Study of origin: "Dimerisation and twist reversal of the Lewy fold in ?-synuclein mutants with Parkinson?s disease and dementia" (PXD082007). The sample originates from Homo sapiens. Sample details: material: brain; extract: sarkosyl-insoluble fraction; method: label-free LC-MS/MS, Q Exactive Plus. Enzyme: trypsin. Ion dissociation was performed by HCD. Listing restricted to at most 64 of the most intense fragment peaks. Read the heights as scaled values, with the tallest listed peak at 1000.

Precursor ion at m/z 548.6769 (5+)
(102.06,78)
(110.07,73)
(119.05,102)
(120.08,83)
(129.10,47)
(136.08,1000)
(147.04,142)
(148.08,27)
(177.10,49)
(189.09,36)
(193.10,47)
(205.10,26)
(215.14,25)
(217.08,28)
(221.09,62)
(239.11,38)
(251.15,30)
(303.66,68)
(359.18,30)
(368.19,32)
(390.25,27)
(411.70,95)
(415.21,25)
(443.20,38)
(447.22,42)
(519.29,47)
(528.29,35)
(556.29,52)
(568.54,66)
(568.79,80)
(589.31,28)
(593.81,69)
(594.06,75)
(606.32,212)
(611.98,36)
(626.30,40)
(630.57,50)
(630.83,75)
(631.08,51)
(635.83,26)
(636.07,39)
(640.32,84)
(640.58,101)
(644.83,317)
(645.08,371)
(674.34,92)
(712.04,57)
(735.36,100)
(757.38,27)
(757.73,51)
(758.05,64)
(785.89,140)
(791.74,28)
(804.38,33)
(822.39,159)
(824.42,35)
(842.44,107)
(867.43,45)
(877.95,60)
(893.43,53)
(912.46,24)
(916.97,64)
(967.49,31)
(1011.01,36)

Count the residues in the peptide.
Residue count: 24.

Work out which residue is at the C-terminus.
Lysine (K)

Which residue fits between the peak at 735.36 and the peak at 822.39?
Spacing 87.03 -> serine (S), residue mass 87.03.

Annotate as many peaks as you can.
y3+ +RSK (390.25) | y4+ +E (519.29) | y5+ +S (606.32) | y5++ (303.66) | y6+ +E (735.36) | y6++ (368.19) | y7+ +S (822.39) | y7++ (411.70) | y8+ +A (893.43) | y8++ (447.22) | y16++ (916.97) | y17++ +T (967.49) | y18++ +S (1011.01) | y18+++ (674.34) | y19+++ +L (712.04) | y20+++ +H (757.73) | b2+ +YG (221.09) | b15++ (867.43) | y1-H2O+ (129.10) | y6-H2O++ (359.18) | y7-H2O+ (804.38) | a2+ (193.10) | internal-GF-CO (177.10) | internal-ST (189.09) | internal-GF (205.10) | internal-SE (217.08) | internal-TH (239.11) | internal-HL (251.15) | internal-GFTH (443.20) | immonium E (102.06) | immonium H (110.07) | immonium F (120.08) | immonium Y (136.08)

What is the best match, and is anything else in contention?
{"YGFTHLSTGELLREELASESERSK": "99%"}

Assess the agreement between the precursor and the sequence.
A theoretical m/z of 548.6775 puts the error at -1.1 ppm.

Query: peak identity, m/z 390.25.
It is y3+ at m/z 390.25: the last 3 residues (RSK), charge 1+.

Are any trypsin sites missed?
2, namely after R13 and R22.